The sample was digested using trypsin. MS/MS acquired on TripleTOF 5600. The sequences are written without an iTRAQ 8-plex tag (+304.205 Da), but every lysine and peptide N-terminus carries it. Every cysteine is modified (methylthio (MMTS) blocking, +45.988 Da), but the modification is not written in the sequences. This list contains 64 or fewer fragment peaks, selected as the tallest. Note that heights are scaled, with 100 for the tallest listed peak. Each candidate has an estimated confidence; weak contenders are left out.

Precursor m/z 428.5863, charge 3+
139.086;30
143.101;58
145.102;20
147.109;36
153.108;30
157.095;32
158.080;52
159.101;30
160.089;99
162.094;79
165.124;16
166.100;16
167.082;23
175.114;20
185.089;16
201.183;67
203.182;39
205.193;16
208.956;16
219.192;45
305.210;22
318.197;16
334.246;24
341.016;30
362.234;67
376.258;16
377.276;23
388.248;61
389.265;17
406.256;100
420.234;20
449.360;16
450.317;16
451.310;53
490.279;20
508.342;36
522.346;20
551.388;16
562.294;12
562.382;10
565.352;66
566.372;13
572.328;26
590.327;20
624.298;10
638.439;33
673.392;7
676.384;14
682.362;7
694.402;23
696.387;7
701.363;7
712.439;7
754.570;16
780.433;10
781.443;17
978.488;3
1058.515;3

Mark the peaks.
451.310 (y1 +K), 508.342 (y2 +G), 565.352 (y3 +G), 694.402 (y4 +E), 781.443 (y5 +S), 406.256 (b1 +T), 676.384 (y4-H2O), 572.328 (b3-H2O), 701.363 (b4-H2O), 305.210 (whole tag)

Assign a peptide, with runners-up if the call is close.
TPSEGGK, probability 99%

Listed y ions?
y1, y2, y3, y4 and y5.